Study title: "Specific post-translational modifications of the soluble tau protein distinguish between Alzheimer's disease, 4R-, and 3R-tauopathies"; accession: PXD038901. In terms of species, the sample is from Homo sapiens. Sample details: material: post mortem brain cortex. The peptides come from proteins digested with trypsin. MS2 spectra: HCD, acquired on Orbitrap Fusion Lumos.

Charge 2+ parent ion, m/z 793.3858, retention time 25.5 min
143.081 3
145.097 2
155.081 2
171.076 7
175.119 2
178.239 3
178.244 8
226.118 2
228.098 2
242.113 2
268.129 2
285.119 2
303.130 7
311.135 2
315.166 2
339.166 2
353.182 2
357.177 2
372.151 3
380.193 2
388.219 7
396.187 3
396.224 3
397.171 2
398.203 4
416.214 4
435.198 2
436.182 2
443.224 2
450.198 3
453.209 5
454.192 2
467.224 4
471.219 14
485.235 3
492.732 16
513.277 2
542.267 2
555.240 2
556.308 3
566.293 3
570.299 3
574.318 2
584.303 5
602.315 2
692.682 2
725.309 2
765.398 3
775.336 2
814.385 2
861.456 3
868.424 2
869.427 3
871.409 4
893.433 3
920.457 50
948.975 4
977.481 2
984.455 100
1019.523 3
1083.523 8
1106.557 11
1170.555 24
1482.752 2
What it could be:
1. STGGISVP(ox)GPM(ox)GPSGPR 0.70
2. STGGISVP(ox)GP(ox)MGPSGPR 0.20
Localization is not certain.
Taxon: Homo sapiens
Measured neutral mass: 1584.757 Da
Marked peaks (first sequence): 984.455: y_10+, 920.457: y_10-CH4SO+, 1170.555: b_13+, 492.732: y_10++, 1106.557: y_12-CH4SO+, 1083.523: y_11+, 303.130: b_4+, 388.219: a_5+, 171.076: b_2-H2O+, 584.303: b_7-H2O+, 398.203: b_5-H2O+, 416.214: b_5+, 871.409: y_9+, 1019.523: y_11-CH4SO+, 869.427: b_10+, 485.235: b_6-H2O+, 570.299: y_6+, 574.318: a_7+, 285.119: b_4-H2O+, 513.277: y_5+, 268.129: int(P(ox)GP), 542.267: y_11++, 814.385: y_8+, 228.098: b_3-H2O+, 602.315: b_7+, 339.166: int(PSGP), 155.081: int(GP), 315.166: int(GGIS), 242.113: int(GPS), 357.177: int(SVP(ox)G), 175.119: y_1+